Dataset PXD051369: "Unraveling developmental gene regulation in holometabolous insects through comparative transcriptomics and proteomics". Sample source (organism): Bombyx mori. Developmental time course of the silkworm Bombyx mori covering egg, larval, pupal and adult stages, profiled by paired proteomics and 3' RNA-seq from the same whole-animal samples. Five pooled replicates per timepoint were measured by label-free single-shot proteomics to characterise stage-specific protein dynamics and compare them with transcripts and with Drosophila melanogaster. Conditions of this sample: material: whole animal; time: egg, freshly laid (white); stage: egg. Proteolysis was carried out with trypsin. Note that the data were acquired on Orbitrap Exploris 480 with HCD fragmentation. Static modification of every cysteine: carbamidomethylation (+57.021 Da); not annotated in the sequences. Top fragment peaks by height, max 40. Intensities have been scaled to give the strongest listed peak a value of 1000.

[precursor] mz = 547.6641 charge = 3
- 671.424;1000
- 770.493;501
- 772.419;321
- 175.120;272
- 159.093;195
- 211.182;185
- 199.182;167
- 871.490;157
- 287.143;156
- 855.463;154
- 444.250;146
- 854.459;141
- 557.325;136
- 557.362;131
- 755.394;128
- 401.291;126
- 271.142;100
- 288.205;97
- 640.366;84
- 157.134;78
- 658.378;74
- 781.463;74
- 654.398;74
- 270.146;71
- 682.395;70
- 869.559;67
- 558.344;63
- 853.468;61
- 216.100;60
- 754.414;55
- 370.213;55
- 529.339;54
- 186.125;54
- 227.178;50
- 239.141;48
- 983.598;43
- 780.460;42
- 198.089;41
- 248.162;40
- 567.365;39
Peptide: KSEVITNVVNK(fo)LIR (probable)
PTMs: formylation on K11
Formula: C72H129N21O22
Monoisotopic mass: 1639.9621 Da
Precursor error: +5.1 ppm
Intensity explained: 77%
Residues whose order the peaks leave open: K1-V4, N10-K11
Annotated peaks:
175.120,y1
198.089,internal TN-H2O
199.182,internal LI-CO
216.100,internal TN
227.178,internal LI
271.142,internal NK(fo)
288.205,y2
370.213,internal VNK(fo)
401.291,y3
444.250,b4
529.339,a5
557.325,b5
640.366,b6-H2O
654.398,y5-NH3
658.378,b6
671.424,y5
754.414,b7-H2O
755.394,b7-NH3
770.493,y6
772.419,b7
853.468,b8-H2O
854.459,b8-NH3
855.463,b8-NH3 iso1
869.559,y7
871.490,b8
983.598,y8